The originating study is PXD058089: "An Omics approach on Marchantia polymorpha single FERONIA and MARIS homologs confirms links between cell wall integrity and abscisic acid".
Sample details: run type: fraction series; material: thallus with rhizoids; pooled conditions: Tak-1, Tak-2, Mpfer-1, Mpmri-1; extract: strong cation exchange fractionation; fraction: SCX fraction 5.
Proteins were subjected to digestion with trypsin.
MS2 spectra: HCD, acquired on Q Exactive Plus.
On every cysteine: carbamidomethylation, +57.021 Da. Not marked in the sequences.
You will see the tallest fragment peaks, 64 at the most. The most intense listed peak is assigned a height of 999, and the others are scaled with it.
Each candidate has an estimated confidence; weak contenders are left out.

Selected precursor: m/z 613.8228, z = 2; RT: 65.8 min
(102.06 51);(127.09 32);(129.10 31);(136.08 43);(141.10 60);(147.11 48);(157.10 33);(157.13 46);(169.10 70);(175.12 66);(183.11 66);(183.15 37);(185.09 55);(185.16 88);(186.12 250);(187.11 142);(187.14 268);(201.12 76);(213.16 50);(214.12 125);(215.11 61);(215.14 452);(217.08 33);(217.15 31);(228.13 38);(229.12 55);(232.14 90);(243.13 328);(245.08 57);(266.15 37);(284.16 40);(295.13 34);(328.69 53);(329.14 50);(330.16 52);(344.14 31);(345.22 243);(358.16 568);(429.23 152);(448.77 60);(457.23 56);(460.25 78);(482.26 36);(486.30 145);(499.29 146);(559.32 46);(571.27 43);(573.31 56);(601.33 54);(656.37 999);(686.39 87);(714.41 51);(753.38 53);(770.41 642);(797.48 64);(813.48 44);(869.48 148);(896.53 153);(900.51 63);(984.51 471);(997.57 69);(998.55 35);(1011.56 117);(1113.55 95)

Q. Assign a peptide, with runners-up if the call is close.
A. LEDVNPVDLGR
Confidence in the match: secure
Could also be: n/a

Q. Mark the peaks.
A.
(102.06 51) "immonium E";(127.09 32) "?";(129.10 31) "?";(136.08 43) "?";(141.10 60) "?";(147.11 48) "?";(157.10 33) "?";(157.13 46) "?";(169.10 70) "?";(175.12 66) "y1+";(183.11 66) "?";(183.15 37) "?";(185.09 55) "?";(185.16 88) "?";(186.12 250) "VN-CO internal";(187.11 142) "?";(187.14 268) "?";(201.12 76) "DL-CO internal";(213.16 50) "?";(214.12 125) "VN internal";(215.11 61) "?";(215.14 452) "a2+";(217.08 33) "ED-CO internal";(217.15 31) "?";(228.13 38) "?";(229.12 55) "DL internal";(232.14 90) "y2+";(243.13 328) "b2+";(245.08 57) "ED internal";(266.15 37) "?";(284.16 40) "?";(295.13 34) "?";(328.69 53) "y6++";(329.14 50) "DVN internal";(330.16 52) "a3+";(344.14 31) "EDV internal";(345.22 243) "y3+";(358.16 568) "b3+";(429.23 152) "a4+";(448.77 60) "?";(457.23 56) "b4+";(460.25 78) "y4+";(482.26 36) "PVDLG internal";(486.30 145) "?";(499.29 146) "?";(559.32 46) "y5+";(571.27 43) "b5+";(573.31 56) "?";(601.33 54) "?";(656.37 999) "y6+";(686.39 87) "?";(714.41 51) "?";(753.38 53) "y7-NH3+";(770.41 642) "y7+";(797.48 64) "?";(813.48 44) "?";(869.48 148) "y8+";(896.53 153) "?";(900.51 63) "?";(984.51 471) "y9+";(997.57 69) "?";(998.55 35) "?";(1011.56 117) "?";(1113.55 95) "y10+"
Probable second peptide in the scan: TIDPIIQNVGR (2+), giving 573.31 -> y5+, 686.39 -> y6+, 896.53 -> y8+, 1011.56 -> y9+